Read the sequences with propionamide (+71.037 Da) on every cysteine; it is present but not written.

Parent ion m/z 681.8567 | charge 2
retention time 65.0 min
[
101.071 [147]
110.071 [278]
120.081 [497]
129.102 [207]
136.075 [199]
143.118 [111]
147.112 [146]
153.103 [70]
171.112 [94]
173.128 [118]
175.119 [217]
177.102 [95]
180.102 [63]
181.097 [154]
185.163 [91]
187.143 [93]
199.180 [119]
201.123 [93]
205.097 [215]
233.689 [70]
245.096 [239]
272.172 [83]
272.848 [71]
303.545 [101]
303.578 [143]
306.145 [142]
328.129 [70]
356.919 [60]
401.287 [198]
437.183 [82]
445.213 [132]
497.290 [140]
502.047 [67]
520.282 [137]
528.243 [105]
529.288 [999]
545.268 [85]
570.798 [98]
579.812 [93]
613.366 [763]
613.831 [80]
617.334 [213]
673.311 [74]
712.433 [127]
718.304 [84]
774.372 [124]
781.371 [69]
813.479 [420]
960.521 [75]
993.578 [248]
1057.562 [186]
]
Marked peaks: 175.119 y1 +R; 401.287 y3 +LL; 613.366 y5 +PD; 712.433 y6 +V; 813.479 y7 +T; 960.521 y8 +M[Oxidation]; 1057.562 y9 +P; 529.288 y9++; 579.812 y10++ +T; 205.097 b2 +GF; 306.145 b3 +T; 993.578 y9-CH4SO; 497.290 y9-CH4SO++; 520.282 y9-H2O++; 177.102 a2; 173.128 TV-CO internal; 201.123 TV internal; 245.096 PM[Oxidation] internal; 445.213 PM[Oxidation]TV internal; 120.081 immonium F
Likeliest peptide: GFTPM[Oxidation]TVPDLLR
Estimated confidence: near certain, 99%
Also possible: none in contention
Modifications: oxidation on M5 | Formula: C61H99N15O18S | Calculated monoisotopic mass: 1361.7013 Da | Error: -1.8 ppm | Backbone bonds with an ion: 8 of 11 | Species: Bos taurus

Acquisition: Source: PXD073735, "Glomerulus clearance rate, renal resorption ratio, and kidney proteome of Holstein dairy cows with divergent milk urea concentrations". The sample was prepared from Bos taurus. The sample: strain: German Holstein; material: kidney cortex and medulla; medium: total mixed ration, 15% crude protein. Cleavage enzyme: trypsin. MS/MS acquired on Q Exactive HF.